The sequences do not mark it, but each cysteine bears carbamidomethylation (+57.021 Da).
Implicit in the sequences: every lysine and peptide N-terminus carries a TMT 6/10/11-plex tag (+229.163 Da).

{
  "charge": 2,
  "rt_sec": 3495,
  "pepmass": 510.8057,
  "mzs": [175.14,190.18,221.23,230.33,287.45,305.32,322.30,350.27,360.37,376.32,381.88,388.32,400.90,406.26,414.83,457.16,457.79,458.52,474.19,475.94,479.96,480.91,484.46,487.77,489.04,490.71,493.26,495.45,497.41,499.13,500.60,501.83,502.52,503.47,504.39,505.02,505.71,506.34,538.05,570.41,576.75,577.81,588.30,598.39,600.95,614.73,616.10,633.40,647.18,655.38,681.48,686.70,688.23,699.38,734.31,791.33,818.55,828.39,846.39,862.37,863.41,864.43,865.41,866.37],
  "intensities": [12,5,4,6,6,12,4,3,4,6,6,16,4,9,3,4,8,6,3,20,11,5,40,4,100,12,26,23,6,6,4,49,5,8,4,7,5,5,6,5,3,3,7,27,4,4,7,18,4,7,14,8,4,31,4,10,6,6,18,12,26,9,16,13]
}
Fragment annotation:
- 175.14: y(1)
- 322.30: y(2)
- 633.40: y(5)
- 388.32: b(2)
- 598.39: b(4)
- 699.38: b(5)
- 846.39: b(6)
- 406.26: y(3)-NH3
- 681.48: b(5)-H2O
- 570.41: a(4)
- 818.55: a(6)
- 501.83: precursor-H2O 2+
Proposed sequence: GTPLTFR, probability 95%
Modified residues: only the fixed ones | Calculated monoisotopic mass: 1019.5967 Da | Species: Mus musculus | Precursor neutral mass: 1019.597 Da

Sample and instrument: This sample is of Mus musculus origin. Digest: trypsin. The method of fragmentation was CID. MS2 resolution: low (0.5 m/z tolerance).